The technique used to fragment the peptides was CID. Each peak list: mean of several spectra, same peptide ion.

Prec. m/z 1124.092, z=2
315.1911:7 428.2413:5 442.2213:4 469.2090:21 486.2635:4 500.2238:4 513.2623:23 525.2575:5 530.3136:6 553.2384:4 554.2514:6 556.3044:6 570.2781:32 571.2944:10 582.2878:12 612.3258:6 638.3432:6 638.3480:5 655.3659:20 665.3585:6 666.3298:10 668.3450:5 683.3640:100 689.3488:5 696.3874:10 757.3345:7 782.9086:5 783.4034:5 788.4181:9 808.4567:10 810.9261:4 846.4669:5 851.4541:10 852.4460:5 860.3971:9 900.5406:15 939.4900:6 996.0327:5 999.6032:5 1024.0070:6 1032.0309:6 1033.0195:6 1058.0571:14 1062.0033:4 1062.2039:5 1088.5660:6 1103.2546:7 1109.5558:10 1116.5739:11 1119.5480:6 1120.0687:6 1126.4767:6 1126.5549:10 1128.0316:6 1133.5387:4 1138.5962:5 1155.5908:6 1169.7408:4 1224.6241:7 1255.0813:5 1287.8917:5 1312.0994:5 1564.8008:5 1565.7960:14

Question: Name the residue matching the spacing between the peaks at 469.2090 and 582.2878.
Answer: Subtraction gives 113.0788, which matches the residue mass of leucine or isoleucine (L/I) (113.0841).

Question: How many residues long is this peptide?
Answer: 21 residues long.

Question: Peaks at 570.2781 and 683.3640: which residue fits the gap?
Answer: gap=113.0859; residue=leucine or isoleucine (L/I); residue mass=113.0841

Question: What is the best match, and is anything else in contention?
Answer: ALQEAGLPASSIDWLLLHQAN, 99%

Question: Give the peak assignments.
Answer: 469.2090 = y4 | 582.2878 = y5 | 808.4567 = y7 | 1109.5558 = y9 | 1564.8008 = y14 | 782.9086 = y14++ | 1032.0309 = y19++ | 1088.5660 = y20++ | 442.2213 = b4 | 513.2623 = b5 | 570.2781 = b6 | 683.3640 = b7 | 851.4541 = b9 | 1138.5962 = b12 | 1058.0571 = b20++ | 665.3585 = b7-H2O | 666.3298 = b7-NH3 | 655.3659 = a7 | 783.4034 = y14++ 13C | 852.4460 = b9 13C

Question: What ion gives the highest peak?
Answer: For m/z 683.3640, the assignment is b7: the first 7 residues (ALQEAGL), charge 1+.

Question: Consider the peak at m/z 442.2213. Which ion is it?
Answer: m/z 442.2213, ion b4, the first 4 residues (ALQE), charge 1+.